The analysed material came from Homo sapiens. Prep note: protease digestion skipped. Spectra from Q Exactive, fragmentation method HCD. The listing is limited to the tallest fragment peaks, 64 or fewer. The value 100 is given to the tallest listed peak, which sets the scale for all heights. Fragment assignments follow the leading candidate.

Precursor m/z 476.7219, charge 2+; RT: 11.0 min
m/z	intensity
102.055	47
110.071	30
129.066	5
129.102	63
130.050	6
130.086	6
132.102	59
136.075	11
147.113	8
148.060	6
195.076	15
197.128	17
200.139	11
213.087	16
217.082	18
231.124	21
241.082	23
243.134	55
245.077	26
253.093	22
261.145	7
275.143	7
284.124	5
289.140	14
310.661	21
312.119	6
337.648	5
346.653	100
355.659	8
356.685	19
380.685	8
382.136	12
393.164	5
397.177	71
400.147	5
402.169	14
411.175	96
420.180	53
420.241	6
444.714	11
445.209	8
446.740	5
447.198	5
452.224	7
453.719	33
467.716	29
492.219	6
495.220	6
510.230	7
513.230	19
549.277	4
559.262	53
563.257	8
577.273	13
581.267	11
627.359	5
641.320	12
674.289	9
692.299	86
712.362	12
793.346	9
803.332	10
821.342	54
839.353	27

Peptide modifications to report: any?
Yep: cyclisation to pyroglutamate on the N-terminus.

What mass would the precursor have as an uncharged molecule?
From (m/z − 1.00728) × 2 we get 951.429 Da.

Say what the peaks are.
y1 at 132.102, y2 at 261.145, y4 at 513.230, y5 at 641.320, y6 at 712.362, y6++ at 356.685, b2 at 241.082, b3 at 312.119, b5 at 577.273, b5++ at 289.140, b6 at 692.299, b6++ at 346.653, b7 at 821.342, b7++ at 411.175, y2-H2O at 243.134, y4-H2O at 495.220, b5-H2O at 559.262, b6-H2O at 674.289, b6-H2O++ at 337.648, b7-H2O at 803.332, b7-H2O++ at 402.169, a2 at 213.087, a3 at 284.124, a5 at 549.277, a7 at 793.346, parent-H2O++ at 467.716, internal AK at 200.139, internal DE-CO at 217.082, internal DE at 245.077, internal HD at 253.093, internal HDE at 382.136, internal AKHD at 452.224, internal KHDE at 510.230, imm. E at 102.055, imm. H at 110.071

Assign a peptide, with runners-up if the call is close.
[-17.0265]-QEAKHDEL 0.99

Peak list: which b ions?
b2, b3, b5, b6 and b7.

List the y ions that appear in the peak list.
y1, y2, y4, y5 and y6.